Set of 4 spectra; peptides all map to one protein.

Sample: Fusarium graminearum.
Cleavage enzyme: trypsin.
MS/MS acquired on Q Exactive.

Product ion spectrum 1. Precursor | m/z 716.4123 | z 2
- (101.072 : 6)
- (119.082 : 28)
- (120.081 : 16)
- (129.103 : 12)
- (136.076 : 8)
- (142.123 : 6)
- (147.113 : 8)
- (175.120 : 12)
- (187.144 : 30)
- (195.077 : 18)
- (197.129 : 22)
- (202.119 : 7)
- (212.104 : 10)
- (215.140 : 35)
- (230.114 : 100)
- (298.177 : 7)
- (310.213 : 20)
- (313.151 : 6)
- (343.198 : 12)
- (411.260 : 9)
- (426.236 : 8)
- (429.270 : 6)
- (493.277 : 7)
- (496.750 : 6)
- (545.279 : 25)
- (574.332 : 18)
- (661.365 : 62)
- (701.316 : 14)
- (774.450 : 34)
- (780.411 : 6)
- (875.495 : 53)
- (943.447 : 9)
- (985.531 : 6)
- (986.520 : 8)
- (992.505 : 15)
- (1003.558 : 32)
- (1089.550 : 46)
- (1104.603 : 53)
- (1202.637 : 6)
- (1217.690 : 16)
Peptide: ITITQTISGTGALR
Reliability: firm, 99%
Lower-ranked matches: n/a
Peak identities: 101.072 = imm. Q | 175.120 = y(1) | 187.144 = a(2) | 197.129 = b(2)-H2O | 202.119 = int. TQ-CO | 212.104 = int. TQ-H2O | 215.140 = b(2) | 230.114 = int. TQ | 310.213 = b(3)-H2O | 343.198 = int. ITQ | 411.260 = b(4)-H2O | 429.270 = b(4) | 493.277 = y(10)-H2O²⁺ | 574.332 = y(6) | 661.365 = y(7) | 774.450 = y(8) | 875.495 = y(9) | 986.520 = y(10)-NH3 | 1003.558 = y(10) | 1104.603 = y(11) | 1217.690 = y(12)

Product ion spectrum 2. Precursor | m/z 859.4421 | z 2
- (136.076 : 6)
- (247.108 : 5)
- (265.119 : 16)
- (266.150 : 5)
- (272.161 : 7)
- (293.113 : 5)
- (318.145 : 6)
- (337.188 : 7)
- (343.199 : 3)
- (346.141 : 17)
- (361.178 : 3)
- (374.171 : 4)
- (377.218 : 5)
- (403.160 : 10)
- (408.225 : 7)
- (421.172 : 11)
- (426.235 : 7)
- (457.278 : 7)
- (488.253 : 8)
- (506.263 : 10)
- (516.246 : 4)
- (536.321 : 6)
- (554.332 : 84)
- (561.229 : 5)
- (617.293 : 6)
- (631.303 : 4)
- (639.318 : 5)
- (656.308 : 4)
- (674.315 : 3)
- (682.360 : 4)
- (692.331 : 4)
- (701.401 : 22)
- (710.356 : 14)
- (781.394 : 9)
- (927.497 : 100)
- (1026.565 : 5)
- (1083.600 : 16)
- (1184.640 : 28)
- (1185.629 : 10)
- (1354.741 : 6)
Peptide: EYAGITGVPEFPPAAAK
Reliability: firm, 99%
Lower-ranked matches: n/a
Peak identities: 136.076 = imm. Y | 265.119 = a(2) | 266.150 = int. PPA | 272.161 = y(3)-NH3 | 293.113 = b(2) | 337.188 = int. PPAA | 343.199 = y(4)-NH3 | 346.141 = b(3)-H2O | 374.171 = int. PEF | 403.160 = b(4)-H2O | 408.225 = int. PPAAA | 421.172 = b(4) | 457.278 = y(5) | 516.246 = b(5)-H2O | 554.332 = y(6) | 617.293 = b(6)-H2O | 639.318 = int. PEFPPA | 674.315 = b(7)-H2O | 692.331 = b(7) | 701.401 = y(7) | 927.497 = y(9) | 1026.565 = y(10) | 1184.640 = y(12) | 1354.741 = y(14)

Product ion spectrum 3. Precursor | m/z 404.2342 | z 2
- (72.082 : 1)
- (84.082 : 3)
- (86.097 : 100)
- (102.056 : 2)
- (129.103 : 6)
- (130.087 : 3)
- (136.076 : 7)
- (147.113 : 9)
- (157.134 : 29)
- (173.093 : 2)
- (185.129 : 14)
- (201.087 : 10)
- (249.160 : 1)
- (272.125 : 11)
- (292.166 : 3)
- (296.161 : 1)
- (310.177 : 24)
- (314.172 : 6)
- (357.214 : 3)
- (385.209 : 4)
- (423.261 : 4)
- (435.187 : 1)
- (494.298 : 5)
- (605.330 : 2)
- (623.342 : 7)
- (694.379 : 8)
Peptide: LAEAIYK
Reliability: firm, 99%
Lower-ranked matches: n/a
Peak identities: 84.082 = imm. K-NH3 | 86.097 = imm. L/I | 102.056 = imm. E | 129.103 = y(1)-H2O | 130.087 = y(1)-NH3 | 136.076 = imm. Y | 147.113 = y(1) | 157.134 = a(2) | 173.093 = int. AE-CO | 185.129 = b(2) | 201.087 = int. AE | 272.125 = int. AEA | 292.166 = y(2)-H2O | 296.161 = b(3)-H2O | 310.177 = y(2) | 314.172 = b(3) | 357.214 = a(4) | 385.209 = b(4) | 423.261 = y(3) | 494.298 = y(4) | 605.330 = y(5)-H2O | 623.342 = y(5) | 694.379 = y(6)

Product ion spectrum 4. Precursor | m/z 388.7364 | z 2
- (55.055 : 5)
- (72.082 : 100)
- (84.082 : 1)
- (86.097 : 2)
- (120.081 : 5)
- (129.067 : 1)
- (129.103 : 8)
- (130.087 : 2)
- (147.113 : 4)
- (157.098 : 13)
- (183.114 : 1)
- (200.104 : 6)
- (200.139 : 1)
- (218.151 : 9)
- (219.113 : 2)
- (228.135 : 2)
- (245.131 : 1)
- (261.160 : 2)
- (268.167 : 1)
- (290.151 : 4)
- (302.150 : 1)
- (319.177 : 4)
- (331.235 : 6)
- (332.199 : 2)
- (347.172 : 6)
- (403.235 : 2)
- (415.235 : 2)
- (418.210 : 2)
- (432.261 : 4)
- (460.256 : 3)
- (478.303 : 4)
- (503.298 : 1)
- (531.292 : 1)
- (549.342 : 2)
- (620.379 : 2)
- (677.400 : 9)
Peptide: VGAAFLAK
Reliability: firm, 99%
Lower-ranked matches: n/a
Peak identities: 72.082 = imm. V | 84.082 = imm. K-NH3 | 86.097 = imm. L/I | 120.081 = imm. F | 129.067 = int. GA | 129.103 = a(2) | 130.087 = y(1)-NH3 | 147.113 = y(1) | 157.098 = b(2) | 200.104 = int. GAA | 200.139 = a(3) | 218.151 = y(2) | 219.113 = int. AF | 228.135 = b(3) | 261.160 = int. FL | 290.151 = int. AAF | 331.235 = y(3) | 332.199 = int. AFL | 347.172 = int. GAAF | 403.235 = int. AAFL | 478.303 = y(4) | 549.342 = y(5) | 620.379 = y(6) | 677.400 = y(7)

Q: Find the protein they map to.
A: Aspartate aminotransferase (FUG_LOCUS296850, A0A4U9FAG3, Gibberella zeae).

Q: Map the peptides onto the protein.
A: EYAGITGVPEFPPAAAK (89-105), ITITQTISGTGALR (118-131), VGAAFLAK (132-139), LAEAIYK (413-419).

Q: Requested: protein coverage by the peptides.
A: 11%, that is 46 of 422 residues.